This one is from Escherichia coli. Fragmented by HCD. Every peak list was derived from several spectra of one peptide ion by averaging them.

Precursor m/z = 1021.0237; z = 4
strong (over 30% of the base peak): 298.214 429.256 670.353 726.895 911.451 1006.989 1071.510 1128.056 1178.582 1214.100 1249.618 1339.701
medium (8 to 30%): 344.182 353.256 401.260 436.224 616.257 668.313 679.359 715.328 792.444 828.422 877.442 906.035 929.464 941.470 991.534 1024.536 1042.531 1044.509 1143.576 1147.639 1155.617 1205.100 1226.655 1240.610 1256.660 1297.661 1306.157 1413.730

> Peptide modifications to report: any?
No modification to report.

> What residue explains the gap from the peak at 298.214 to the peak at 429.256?
Difference 131.042, in line with methionine (M) (residue mass 131.040).

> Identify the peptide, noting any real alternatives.
#1 IALMPQSTSDVLTLLAATLEMQEQYADRPIITMSMAK, 99%

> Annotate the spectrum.
ion	m/z
b3	298.214
int. TLE	344.182
a4	401.260
b4	429.256
y4	436.224
int. PQSTSD	616.257
y6	668.313
y15++	877.442
y16++	941.470
y9	991.534
y17++	1006.989
b10	1044.509
y18++	1071.510
y19++	1128.056
b11	1143.576
y10	1147.639
y20++	1178.582
y21-H2O++	1205.100
y21++	1214.100
y22-H2O++	1240.610
y22++	1249.618
b12	1256.660
y23++	1306.157
b13-H2O	1339.701

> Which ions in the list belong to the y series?
y4, y6, y9, y10, y15, y16, y17, y18, y19, y20, y21, y22 and y23.

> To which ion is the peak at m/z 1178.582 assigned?
What appears at m/z 1178.582 is y20++, namely the last 20 residues (TLEMQEQYADRPIITMSMAK), charge 2+.